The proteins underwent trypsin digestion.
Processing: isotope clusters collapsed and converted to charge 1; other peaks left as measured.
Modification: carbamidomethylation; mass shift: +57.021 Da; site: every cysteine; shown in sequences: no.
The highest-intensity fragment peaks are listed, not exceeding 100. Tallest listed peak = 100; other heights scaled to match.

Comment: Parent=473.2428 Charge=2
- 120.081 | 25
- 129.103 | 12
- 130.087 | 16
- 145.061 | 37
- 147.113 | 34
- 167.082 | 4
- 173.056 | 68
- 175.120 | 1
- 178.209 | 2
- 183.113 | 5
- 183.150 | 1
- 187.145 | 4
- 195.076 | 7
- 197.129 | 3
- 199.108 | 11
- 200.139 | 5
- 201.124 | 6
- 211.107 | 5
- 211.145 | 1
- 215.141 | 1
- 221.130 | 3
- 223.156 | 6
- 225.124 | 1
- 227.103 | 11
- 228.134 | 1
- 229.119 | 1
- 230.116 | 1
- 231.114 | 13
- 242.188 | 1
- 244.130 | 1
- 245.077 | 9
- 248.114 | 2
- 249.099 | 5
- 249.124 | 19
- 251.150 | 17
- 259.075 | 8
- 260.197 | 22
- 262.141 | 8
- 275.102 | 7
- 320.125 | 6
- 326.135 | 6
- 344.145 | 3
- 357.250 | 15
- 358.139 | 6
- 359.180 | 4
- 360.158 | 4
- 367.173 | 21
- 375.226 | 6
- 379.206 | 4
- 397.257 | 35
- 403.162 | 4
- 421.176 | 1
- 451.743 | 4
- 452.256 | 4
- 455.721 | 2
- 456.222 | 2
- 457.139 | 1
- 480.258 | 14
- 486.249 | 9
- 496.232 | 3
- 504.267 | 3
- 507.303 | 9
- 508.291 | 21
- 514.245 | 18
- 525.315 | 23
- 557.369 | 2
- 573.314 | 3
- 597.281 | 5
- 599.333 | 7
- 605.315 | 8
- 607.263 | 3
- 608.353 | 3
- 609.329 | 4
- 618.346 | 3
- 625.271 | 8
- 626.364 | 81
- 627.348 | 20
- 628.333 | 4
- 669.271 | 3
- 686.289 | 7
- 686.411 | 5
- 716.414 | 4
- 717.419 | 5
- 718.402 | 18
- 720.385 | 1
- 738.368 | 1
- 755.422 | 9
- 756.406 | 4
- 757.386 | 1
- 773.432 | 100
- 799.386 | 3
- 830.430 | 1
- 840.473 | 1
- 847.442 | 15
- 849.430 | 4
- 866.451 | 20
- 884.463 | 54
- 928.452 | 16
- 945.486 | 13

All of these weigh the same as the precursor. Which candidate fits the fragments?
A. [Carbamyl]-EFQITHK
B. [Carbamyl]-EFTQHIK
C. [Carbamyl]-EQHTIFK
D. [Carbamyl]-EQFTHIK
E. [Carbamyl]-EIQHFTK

B, namely [Carbamyl]-EFTQHIK. Matched b and y fragment ions: 6 for A, 10 for B, 4 for C, 7 for D and 4 for E.

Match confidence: good, 90%
Interpreted peaks:
773.432  y6
626.364  y5
173.056  b1
145.061  a1
397.257  y3
147.113  y1
120.081  imm. F
525.315  y4
260.197  y2
508.291  y4-NH3
367.173  internal-TQH
249.124  internal-FT
514.245  internal-FTQH
251.150  internal-HI
130.087  y1-NH3
480.258  internal-TQHI
231.114  internal-FT-H2O
945.486  precursor
129.103  y1-H2O
755.422  y6-H2O
507.303  y4-H2O
686.289  b5
320.125  b2
223.156  internal-HI-CO
756.406  y6-NH3
403.162  b3-H2O
221.130  internal-FT-CO
608.353  y5-H2O
421.176  b3
230.116  internal-TQ
242.188  y2-H2O